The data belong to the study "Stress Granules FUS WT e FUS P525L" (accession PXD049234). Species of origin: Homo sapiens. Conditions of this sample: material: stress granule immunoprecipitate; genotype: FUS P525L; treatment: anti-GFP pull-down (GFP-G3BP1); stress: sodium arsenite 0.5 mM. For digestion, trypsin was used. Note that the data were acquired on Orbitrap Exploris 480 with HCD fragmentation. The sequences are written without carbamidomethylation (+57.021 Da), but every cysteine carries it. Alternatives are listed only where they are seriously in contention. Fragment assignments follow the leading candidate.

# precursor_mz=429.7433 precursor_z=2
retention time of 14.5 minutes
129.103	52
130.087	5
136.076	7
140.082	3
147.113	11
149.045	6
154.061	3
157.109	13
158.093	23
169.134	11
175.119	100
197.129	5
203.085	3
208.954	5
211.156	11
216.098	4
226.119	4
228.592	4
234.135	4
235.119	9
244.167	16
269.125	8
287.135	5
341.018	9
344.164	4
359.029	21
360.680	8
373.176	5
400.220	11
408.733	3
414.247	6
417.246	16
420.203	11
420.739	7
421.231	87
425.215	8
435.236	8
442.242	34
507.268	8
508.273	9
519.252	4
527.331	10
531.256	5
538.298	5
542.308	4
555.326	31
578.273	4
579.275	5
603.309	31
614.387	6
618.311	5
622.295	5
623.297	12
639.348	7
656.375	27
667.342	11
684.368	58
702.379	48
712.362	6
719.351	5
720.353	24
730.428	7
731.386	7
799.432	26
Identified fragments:
- y1 +R, 175.119
- y3 +LE, 417.246
- y5 +GE, 603.309
- y6 +V, 702.379
- b4, 442.242
- b5 +L, 555.326
- b6 +E, 684.368
- y1-H2O, 157.109
- y1-NH3, 158.093
- y2-NH3, 287.135
- y3-NH3, 400.220
- b4-NH3, 425.215
- b5-NH3, 538.298
- b6-NH3, 667.342
- a4, 414.247
- a5, 527.331
- a6, 656.375
- parent-H2O²⁺, 420.739
- parent-NH3²⁺, 421.231
Plausible peptides: {"RVGELER": "99%"}
Molecular formula: C35H63N13O12; Calculated monoisotopic mass: 857.4719 Da; Precursor error: +0.2 ppm; Matched intensity: 58%; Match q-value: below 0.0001; Taxon: Homo sapiens